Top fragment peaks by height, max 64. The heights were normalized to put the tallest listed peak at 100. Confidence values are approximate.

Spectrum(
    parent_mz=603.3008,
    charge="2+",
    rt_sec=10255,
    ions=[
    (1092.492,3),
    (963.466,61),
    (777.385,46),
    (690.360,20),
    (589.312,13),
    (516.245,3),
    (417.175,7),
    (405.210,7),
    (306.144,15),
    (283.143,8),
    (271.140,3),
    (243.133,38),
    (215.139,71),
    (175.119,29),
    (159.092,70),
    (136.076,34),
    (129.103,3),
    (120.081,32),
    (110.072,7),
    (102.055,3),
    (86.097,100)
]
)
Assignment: LEWSTWVER
Confidence: high, 99%
Runners-up: none
Mods: none; Molecular formula: C56H80N14O16; Mass error: -0.5 ppm; Explained intensity: 80%; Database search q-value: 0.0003; Observed mass: 1204.587 Da; Order not shown by the fragments: W6-E8
Labelled peaks:
m/z 86.097: imm. L/I
m/z 102.055: imm. E
m/z 159.092: imm. W
m/z 175.119: y1
m/z 215.139: a2
m/z 243.133: b2
m/z 516.245: b4
m/z 589.312: y4
m/z 690.360: y5
m/z 777.385: y6
m/z 963.466: y7
m/z 1092.492: y8

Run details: The material is from Pseudomonas putida KT2440. Sample details: strain: PaW85 (KT2440 isogenic); material: whole cells; genotype: truA deletion; medium: M9 glucose + casamino acids; time: mid-log phase. Proteolytic enzyme: trypsin. The mass spectrometer used for acquisition was LTQ Orbitrap XL.